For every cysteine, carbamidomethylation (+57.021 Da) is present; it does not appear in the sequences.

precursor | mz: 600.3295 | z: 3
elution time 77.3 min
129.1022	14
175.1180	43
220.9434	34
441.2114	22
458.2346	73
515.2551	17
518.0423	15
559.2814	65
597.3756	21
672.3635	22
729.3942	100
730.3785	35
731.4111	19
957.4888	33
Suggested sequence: KIELLMNDLGITPADR (prob. 0.90)
Formula: C78H135N21O25S
Monoisotopic mass: 1797.9659 Da
Precursor error: +0.4 ppm
Bond coverage: 5 of 15
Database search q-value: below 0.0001
From protein: UPF0371 protein SPD_0310 (SPD_0310, Q04MC1)
Location: 327-342
Stretches of unproven order: K1-L9, P13-D15
Marked peaks: 175.1180 (y1); 441.2114 (y4-NH3); 458.2346 (y4); 559.2814 (y5); 672.3635 (y6); 729.3942 (y7)

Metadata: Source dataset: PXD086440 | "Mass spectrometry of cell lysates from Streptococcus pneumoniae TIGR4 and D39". Species in the dataset: Streptococcus pneumoniae TIGR4 and Streptococcus pneumoniae D39. Proteolysis was carried out with trypsin. Analysis was carried out on Q Exactive HF.